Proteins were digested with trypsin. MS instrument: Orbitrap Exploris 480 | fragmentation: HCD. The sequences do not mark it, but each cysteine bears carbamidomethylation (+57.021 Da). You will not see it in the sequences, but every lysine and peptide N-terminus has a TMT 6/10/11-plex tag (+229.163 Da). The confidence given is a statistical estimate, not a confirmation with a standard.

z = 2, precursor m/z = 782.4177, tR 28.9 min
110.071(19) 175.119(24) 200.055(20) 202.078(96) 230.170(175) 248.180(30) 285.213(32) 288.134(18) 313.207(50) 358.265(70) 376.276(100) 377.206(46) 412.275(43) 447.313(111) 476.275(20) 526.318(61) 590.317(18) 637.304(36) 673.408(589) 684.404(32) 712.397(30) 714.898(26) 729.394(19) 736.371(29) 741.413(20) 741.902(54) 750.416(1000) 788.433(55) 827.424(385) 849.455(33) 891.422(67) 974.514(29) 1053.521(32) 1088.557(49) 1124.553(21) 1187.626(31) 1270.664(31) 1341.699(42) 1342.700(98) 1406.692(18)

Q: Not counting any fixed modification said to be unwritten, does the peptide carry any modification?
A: Yes, this peptide carries oxidation on M1.

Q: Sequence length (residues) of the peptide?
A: The peptide is 9 residues long.

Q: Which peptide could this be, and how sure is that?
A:
- M[+15.9949]VNWDPEAK 99%

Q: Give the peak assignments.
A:
| m/z | ion |
|---|---|
| 376.276 | y1+ |
| 447.313 | y2+ |
| 673.408 | y4+ |
| 788.433 | y5+ |
| 974.514 | y6+ |
| 1088.557 | y7+ |
| 1187.626 | y8+ |
| 377.206 | b1+ |
| 476.275 | b2+ |
| 590.317 | b3+ |
| 891.422 | b5+ |
| 358.265 | y1-H2O+ |
| 412.275 | b2-CH4SO+ |
| 526.318 | b3-CH4SO+ |
| 712.397 | b4-CH4SO+ |
| 827.424 | b5-CH4SO+ |
| 1053.521 | b7-CH4SO+ |
| 1124.553 | b8-CH4SO+ |
| 750.416 | prec-CH4SO++ |
| 230.170 | cleaved tag |

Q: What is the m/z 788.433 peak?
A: That peak, m/z 788.433, is y5+: the last 5 residues (DPEAK), charge 1+.

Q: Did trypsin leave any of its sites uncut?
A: There are none.

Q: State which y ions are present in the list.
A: y1, y2, y4, y5, y6, y7 and y8.